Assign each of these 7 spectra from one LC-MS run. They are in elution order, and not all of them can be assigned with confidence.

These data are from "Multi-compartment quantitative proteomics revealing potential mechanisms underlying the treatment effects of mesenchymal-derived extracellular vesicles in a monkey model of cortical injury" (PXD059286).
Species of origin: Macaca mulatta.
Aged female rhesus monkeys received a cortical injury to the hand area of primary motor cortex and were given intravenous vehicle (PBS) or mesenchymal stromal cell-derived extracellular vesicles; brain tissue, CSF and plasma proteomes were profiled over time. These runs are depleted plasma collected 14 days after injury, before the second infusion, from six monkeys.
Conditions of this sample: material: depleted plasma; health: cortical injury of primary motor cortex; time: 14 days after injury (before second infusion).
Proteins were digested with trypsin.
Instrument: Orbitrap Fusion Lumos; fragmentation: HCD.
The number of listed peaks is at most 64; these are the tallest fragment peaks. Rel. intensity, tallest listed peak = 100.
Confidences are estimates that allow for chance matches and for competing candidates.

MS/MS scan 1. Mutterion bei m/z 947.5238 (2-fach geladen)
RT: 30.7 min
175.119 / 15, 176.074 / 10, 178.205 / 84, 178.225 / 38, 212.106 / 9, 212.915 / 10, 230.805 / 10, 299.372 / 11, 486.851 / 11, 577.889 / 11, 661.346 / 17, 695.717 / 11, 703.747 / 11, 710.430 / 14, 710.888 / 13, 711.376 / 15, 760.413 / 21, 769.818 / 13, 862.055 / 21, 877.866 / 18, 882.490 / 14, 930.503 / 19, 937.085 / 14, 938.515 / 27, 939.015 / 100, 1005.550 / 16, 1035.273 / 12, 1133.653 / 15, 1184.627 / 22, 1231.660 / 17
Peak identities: parent-NH3++ (939.02), parent-H2O++ (938.52), b11 (1184.63), b14++ (760.41), y11 (1231.66), b12++ (661.35), y9-H2O (1005.55), y1 (175.12), y6 (710.43), b13++ (710.89), b2 (212.11)
Top candidate: NPPVRVHASPEHVVVTR (90%)
PTMs: none
Precursor mass error: -0.1 ppm
Residues the ladder does not order: N1-P2, P3-V6, H7-E11, V15-T16

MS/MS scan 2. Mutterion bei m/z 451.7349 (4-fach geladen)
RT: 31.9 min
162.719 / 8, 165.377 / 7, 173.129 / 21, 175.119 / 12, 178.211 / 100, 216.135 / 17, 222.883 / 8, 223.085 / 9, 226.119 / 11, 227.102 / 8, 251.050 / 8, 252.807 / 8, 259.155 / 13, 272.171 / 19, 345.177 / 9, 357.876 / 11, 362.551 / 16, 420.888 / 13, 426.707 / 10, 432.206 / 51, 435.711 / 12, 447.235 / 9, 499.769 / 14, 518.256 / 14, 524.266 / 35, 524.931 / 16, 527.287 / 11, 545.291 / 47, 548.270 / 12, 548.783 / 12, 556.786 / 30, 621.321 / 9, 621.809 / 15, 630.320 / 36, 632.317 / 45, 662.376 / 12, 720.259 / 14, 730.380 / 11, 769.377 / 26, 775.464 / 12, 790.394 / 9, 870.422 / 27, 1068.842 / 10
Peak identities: b4 (432.21), b5 (545.29), y5 (632.32), b11++ (630.32), y9++ (556.79), y7 (870.42), y6 (769.38), y2 (272.17), b2 (216.14), b11-NH3++ (621.81), y8++ (499.77), y9-NH3++ (548.27), y1 (175.12), y7++ (435.71), b5-H2O (527.29), y12++ (730.38), y7-H2O++ (426.71), parent-H2O++++ (447.24), b11-H2O++ (621.32), b3 (345.18)
Top candidate: SKESLFNKTHSLC(+57.02)PR (99%)
PTMs: carbamidomethylation on C13
Precursor mass error: +0.4 ppm
Residues the ladder does not order: S1-K2, L12-C13

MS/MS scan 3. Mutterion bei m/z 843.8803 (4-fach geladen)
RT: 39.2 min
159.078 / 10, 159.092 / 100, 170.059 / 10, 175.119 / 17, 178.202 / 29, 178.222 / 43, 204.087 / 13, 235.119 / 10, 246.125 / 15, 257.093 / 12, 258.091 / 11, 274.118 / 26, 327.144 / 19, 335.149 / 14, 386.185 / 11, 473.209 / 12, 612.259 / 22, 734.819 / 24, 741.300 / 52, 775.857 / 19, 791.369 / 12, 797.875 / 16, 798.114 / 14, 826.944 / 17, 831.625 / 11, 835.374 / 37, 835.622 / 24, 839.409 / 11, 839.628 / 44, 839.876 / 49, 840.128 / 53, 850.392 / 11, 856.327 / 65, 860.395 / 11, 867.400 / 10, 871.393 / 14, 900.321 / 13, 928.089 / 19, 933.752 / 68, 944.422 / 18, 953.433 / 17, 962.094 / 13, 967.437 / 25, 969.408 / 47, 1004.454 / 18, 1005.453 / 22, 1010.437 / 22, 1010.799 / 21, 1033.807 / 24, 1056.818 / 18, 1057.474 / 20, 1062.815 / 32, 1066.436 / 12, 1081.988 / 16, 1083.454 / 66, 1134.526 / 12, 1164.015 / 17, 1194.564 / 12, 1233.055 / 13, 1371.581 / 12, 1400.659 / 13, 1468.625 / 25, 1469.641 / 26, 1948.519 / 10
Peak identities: W immonium (159.09), y22+++ (933.75), y8 (1083.45), y6 (856.33), parent-NH3++++ 2nd isotope (840.13), y5 (741.30), parent-NH3++++ isotope (839.88), y7 (969.41), parent-NH3++++ (839.63), y26+++ (1062.82), b2 (274.12), y11 (1468.63), y23+++ (967.44), y25+++ (1033.81), y11++ (734.82), y4 (612.26), b3-H2O (327.14), b16-NH3++ (944.42), y18++ (1164.02), y1 (175.12), a2 (246.13), y2 (335.15), b12-NH3 (1400.66), b4 (473.21), y8-NH3 (1066.44), y10 (1371.58), internal PC(+57.02)K (386.19), internal PC(+57.02) (258.09), internal PH (235.12), internal SA (159.08)
Top candidate: WSAQTPHTHNRTPENFPC(+57.02)KNLDENYC(+57.02)R (99%)
PTMs: carbamidomethylation on C18 and carbamidomethylation on C26
Precursor mass error: -0.8 ppm
Residues the ladder does not order: A3-Q4, P6-H9, N10-F16, C18-K19, N24-Y25

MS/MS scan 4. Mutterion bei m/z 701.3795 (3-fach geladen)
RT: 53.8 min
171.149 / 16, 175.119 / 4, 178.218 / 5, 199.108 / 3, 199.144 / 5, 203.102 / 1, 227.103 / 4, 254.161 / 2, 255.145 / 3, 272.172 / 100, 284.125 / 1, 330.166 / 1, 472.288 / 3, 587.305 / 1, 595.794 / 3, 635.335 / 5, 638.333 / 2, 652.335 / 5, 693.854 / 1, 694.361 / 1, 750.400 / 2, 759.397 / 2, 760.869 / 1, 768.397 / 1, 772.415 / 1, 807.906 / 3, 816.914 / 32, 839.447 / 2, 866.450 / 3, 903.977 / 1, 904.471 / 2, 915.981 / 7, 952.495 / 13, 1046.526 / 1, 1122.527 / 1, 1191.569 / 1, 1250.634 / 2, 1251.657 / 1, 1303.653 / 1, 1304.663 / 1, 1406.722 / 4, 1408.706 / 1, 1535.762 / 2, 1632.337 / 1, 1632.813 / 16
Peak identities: y2 (272.17), a2 (171.15), y17++ (952.50), b17++ (915.98), b2 (199.14), y17+++ (635.34), y1 (175.12), internal PE (227.10), internal PE-CO (199.11), y2-NH3 (255.15), y15++ (839.45), y2-H2O (254.16), y16++ (903.98), internal TLD (330.17), internal PEG (284.13)
Top candidate: VVPEGVKRESYSGITLDPR (90%)
PTMs: none
Precursor mass error: -0.0 ppm
Residues the ladder does not order: G5-D17

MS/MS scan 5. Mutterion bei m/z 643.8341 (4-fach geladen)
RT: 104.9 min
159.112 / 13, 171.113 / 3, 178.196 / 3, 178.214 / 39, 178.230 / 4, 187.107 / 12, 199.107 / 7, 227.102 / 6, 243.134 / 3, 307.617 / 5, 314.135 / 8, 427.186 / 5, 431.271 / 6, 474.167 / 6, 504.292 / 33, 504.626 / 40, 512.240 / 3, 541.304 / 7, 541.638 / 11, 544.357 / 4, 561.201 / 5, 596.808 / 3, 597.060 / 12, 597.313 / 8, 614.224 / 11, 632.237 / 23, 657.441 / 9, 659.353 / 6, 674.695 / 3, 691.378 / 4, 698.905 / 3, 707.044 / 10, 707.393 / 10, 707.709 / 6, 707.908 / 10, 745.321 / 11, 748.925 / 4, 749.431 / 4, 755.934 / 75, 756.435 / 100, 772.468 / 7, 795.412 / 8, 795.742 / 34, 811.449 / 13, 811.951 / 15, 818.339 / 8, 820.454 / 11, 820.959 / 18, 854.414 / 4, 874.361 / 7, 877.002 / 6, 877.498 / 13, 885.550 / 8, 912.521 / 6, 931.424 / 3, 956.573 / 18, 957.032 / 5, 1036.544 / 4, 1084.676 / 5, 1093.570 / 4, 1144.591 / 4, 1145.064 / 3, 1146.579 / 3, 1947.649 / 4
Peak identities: no assignments
Top candidate: none found

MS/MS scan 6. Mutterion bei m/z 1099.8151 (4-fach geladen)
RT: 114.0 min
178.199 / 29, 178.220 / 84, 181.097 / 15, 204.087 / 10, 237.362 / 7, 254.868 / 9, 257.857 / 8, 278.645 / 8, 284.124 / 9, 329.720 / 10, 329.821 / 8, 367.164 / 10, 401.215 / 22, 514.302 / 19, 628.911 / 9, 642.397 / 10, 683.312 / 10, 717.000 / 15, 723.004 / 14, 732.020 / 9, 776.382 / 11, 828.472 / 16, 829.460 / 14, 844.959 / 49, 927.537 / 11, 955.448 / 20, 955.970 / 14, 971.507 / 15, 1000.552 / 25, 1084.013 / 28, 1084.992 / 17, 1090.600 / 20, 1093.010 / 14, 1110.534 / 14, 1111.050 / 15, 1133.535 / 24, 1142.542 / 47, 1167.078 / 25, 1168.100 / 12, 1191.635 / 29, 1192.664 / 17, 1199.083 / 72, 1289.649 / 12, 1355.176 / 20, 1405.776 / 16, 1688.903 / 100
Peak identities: y14 (1688.90), b22++ (1199.08), y14++ (844.96), b21++ (1142.54), y9 (1191.64), b20-H2O++ (1084.01), y17++ (1000.55), b21-H2O++ (1133.54), y3 (401.22), b17++ (955.45), y8 (1090.60), y4 (514.30), y11 (1405.78), y6 (828.47), b20++ (1093.01), y7 (927.54), b14++ (776.38), y5 (642.40), internal PGE (284.12)
Top candidate: NM(+15.99)ATRPYSIHAHGVQTESSTVIPTLPGETLTYVWKIPER (90%)
PTMs: oxidation on M2
Precursor mass error: -0.2 ppm
Residues the ladder does not order: N1-V14, Q15-E17, S18-T20, P23-L25, P26-E28, T29-L30, P37-R39

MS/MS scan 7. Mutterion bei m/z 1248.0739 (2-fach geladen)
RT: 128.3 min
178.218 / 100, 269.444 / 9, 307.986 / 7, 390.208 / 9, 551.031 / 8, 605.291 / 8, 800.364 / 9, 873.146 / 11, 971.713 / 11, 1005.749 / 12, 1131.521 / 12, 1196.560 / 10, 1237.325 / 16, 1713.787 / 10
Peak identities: y10 (1131.52), y4 (390.21), b6 (605.29)
Top candidate: DTAFLGITDEATEGQFM(+15.99)YVTGGR (60%)